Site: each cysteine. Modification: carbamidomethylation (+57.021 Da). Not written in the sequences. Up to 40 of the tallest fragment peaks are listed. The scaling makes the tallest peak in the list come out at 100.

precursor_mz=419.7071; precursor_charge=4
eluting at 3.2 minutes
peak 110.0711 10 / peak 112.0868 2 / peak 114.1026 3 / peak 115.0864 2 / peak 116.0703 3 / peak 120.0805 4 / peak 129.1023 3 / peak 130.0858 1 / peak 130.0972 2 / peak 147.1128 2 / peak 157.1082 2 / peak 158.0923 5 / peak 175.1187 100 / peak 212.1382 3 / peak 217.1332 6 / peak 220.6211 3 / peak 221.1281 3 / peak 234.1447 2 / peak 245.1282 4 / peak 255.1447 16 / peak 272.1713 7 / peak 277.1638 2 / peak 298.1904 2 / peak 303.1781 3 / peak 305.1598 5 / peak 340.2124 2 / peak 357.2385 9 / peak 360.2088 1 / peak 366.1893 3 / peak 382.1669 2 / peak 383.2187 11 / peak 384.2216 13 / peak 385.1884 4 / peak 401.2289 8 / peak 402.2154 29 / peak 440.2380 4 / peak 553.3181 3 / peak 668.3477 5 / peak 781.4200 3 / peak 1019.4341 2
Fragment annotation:
  110.0711 immonium H
  112.0868 immonium R-NH3
  157.1082 y1-H2O
  158.0923 y1-NH3
  175.1187 y1
  220.6211 y3++
  277.1638 y4++
  303.1781 y2
  440.2380 y3
  553.3181 y4
  668.3477 y5
  781.4200 y6
Assignment: SQERPCHLDLHQR
Estimated confidence: 99%
Alternatives: none in contention
Modified residues: only the fixed ones; Theoretical neutral mass: 1674.8009 Da; Bond coverage: 6 of 12; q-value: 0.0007

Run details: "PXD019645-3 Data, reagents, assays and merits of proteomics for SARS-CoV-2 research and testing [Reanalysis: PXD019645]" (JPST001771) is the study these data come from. Cell lysates digested, peptides fractionated into many fractions (possibly stable isotope labelled), analysed by LC-MS/MS on an Orbitrap Fusion Lumos; reanalysed with MaxQuant. Sample details: material: cells. Digestion of the proteins employed trypsin. MS instrument: Orbitrap Fusion Lumos.